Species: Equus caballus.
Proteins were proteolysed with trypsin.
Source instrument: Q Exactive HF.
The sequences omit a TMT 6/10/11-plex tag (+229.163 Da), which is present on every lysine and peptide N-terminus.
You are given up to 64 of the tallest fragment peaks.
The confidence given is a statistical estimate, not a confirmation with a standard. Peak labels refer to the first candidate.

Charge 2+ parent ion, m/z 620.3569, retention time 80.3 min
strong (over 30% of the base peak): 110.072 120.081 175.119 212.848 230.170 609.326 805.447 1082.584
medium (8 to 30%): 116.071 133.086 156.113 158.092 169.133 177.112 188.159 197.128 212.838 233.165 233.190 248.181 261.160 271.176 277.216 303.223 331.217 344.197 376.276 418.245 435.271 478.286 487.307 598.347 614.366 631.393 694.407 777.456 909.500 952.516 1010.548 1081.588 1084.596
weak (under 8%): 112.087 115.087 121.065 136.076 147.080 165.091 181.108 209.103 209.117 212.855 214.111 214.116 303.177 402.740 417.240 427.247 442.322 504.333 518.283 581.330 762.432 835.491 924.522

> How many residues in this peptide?
Peptide length = 8 residues.

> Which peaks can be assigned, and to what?
m/z 175.119: y1
m/z 435.271: y3
m/z 631.393: y5
m/z 762.432: y6
m/z 909.500: y7
m/z 331.217: b1
m/z 478.286: b2
m/z 609.326: b3
m/z 805.447: b5
m/z 952.516: b6
m/z 158.092: y1-17
m/z 271.176: y2-17
m/z 418.245: y3-17
m/z 614.366: y5-17
m/z 303.223: a1
m/z 581.330: a3
m/z 777.456: a5
m/z 924.522: a6
m/z 169.133: int PV-28
m/z 197.128: int PV
m/z 233.165: int FL-28
m/z 261.160: int FL
m/z 344.197: int PVF
m/z 112.087: imm. R-17
m/z 120.081: imm. F
m/z 230.170: whole tag

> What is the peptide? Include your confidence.
TFMPVFLR, 0.99

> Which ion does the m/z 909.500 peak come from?
The ion at m/z 909.500 is y7, corresponding to the last 7 residues (FMPVFLR), charge 1+.